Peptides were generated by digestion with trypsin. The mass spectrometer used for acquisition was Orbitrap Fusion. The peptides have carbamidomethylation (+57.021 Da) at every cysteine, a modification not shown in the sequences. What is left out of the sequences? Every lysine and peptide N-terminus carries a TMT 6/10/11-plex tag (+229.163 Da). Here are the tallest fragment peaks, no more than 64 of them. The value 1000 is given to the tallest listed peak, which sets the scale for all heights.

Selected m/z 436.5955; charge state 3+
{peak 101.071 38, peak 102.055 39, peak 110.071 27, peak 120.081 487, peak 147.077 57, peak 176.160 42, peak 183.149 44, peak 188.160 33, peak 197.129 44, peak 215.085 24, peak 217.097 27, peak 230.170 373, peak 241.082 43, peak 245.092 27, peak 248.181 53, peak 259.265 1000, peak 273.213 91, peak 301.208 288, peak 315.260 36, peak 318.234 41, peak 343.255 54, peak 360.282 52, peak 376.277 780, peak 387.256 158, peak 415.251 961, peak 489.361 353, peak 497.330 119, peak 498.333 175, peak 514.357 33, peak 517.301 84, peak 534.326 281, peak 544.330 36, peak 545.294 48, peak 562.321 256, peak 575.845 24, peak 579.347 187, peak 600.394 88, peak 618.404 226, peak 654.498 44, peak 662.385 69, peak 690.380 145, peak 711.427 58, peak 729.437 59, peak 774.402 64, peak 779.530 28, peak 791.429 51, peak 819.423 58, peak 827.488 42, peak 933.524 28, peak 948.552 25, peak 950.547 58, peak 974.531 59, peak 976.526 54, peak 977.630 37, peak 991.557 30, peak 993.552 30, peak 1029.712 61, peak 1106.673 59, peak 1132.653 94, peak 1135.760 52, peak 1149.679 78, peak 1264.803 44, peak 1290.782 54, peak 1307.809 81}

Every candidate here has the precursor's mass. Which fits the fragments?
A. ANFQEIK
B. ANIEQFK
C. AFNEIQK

Which one? A, ANFQEIK.

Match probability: 0.99
Fragment matches: 101.071 Imm-Q; 102.055 Imm-E; 120.081 Imm-F; 230.170 intact tag; 273.213 a1; 301.208 b1; 376.277 y1; 387.256 a2; 415.251 b2; 489.361 y2; 534.326 a3; 545.294 b3-NH3; 562.321 b3; 600.394 y3-H2O; 618.404 y3; 662.385 a4; 690.380 b4; 729.437 y4-NH3; 791.429 a5; 819.423 b5